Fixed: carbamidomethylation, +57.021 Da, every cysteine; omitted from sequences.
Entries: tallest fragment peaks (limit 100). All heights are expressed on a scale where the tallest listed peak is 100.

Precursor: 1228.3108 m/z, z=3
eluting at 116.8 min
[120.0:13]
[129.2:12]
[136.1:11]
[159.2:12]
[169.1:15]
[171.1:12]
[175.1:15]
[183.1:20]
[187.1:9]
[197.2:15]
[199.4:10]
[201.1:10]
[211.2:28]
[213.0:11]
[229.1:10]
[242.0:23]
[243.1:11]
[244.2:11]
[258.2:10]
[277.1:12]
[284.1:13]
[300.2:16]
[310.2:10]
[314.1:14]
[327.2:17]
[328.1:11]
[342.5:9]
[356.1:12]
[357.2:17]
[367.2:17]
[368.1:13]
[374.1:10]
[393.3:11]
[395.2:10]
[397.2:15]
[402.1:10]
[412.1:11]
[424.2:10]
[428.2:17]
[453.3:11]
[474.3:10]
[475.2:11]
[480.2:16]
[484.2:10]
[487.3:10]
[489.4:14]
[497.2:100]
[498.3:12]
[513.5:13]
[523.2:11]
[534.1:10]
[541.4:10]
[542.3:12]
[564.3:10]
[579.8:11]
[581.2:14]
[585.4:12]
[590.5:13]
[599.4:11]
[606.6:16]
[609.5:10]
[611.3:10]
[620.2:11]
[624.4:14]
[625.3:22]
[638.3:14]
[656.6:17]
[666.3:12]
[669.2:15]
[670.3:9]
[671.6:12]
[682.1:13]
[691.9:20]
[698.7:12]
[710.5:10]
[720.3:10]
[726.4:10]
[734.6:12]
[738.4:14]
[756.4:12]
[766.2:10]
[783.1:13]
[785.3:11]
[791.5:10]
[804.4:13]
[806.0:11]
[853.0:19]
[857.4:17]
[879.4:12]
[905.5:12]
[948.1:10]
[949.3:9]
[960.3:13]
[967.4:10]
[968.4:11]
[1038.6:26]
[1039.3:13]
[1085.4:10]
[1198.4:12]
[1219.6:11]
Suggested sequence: LGCINHAM[+15.9949]LTALAVEQAGLPLVGWIANDIQPPGAR - firm, 98%
Modifications: oxidation on M8
Monoisotopic mass: 3681.9123 Da
Share of listed intensity explained: 24%
Bonds covered: 13 of 34
Measured neutral mass: 3681.911 Da
Residues whose order the peaks leave open: L1-G2, C3-T10, L12-A13, V14-E15, Q16-A17, G18-P20, L21-I25, N27-D28, P31-A34
Fragment annotation:
497.2 y5
1038.6 y10
625.3 y6
691.9 b13++
480.2 y5-NH3
175.1 y1
738.4 y7
1039.3 b20++
171.1 b2
498.3 y5 isotope
159.2 Imm-W
905.5 b17++
1198.4 b11
806.0 b15++
229.1 y2-NH3
564.3 b10++
967.4 y9

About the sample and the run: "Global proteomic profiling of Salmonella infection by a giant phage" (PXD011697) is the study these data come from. The biological material was derived from Salmonella phage SPN3US. Sample details: material: cells; medium: M9CA medium with glucose. Digestion enzyme: trypsin. Mass spectrometer: Orbitrap Fusion Lumos. The fragment scans are low resolution (about ±0.5 m/z).